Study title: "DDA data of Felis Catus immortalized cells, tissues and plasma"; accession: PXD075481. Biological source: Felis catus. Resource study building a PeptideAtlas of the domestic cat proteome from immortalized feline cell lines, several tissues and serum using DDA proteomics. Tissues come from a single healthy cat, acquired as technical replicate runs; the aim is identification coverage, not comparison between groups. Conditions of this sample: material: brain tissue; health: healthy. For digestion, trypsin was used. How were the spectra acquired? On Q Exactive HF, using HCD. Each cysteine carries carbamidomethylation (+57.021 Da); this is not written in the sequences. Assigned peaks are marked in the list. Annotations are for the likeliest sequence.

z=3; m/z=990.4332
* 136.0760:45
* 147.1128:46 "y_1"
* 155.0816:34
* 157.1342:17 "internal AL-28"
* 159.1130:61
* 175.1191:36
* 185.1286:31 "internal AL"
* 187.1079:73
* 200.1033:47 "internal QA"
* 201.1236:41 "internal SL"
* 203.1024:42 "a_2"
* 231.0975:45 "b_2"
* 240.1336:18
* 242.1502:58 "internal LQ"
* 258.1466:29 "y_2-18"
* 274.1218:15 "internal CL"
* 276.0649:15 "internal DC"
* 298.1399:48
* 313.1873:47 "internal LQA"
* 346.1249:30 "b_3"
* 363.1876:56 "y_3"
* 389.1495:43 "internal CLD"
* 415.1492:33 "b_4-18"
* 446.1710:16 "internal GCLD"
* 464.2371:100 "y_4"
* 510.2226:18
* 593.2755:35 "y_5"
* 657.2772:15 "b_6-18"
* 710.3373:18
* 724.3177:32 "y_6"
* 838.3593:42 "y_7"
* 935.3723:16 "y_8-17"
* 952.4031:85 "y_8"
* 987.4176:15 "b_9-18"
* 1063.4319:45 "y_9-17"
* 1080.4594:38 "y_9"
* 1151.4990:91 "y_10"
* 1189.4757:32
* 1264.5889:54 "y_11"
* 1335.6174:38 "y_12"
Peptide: TEDSLEGCLDCLLQALAQNNMETSEK [90%]
PTMs: only the fixed ones | Precursor mass error: -10.8 ppm | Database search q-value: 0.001 | Source protein: Rap1 GTPase-GDP dissociation stimulator 1 (RAP1GDS1, A0ABI7Y9G1) | Order not shown by the fragments: T1-E2, S4-Q14, S24-E25